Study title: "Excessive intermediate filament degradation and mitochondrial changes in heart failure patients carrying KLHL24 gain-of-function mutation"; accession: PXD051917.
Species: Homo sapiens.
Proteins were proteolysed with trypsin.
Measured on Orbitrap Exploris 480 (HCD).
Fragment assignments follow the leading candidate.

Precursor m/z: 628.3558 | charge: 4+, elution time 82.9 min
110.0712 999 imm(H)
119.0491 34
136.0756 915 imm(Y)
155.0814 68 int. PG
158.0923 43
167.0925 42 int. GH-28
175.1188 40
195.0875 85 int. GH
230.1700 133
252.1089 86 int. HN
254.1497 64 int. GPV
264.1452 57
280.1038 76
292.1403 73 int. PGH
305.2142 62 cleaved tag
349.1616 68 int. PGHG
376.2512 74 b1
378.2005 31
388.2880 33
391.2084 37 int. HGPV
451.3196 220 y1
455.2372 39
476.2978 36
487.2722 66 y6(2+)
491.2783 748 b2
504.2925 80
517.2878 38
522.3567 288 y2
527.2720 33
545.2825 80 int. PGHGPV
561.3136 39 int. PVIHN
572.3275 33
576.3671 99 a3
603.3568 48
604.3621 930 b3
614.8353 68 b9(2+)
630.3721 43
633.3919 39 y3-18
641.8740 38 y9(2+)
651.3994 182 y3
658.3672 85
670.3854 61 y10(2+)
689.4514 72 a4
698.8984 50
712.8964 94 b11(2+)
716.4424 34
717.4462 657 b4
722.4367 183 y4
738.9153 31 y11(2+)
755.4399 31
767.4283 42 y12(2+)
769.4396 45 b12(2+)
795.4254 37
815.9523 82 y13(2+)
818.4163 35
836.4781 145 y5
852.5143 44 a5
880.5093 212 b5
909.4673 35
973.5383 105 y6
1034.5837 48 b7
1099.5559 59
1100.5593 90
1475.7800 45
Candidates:
1. [+304.2071]-ADIIYPGHGPVIHNAEAK[+304.2071] | high, 99%
Mods: a TMTpro tag on the N-terminus and a TMTpro tag on K18; Monoisotopic mass: 2509.3938 Da; Precursor mass error: +0.1 ppm; Matched intensity: 85%; Cleavages seen: 16 of 17; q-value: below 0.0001; Protein match: Endoribonuclease LACTB2 (LACTB2, Q53H82); Protein positions: 192-209; Taxon: Homo sapiens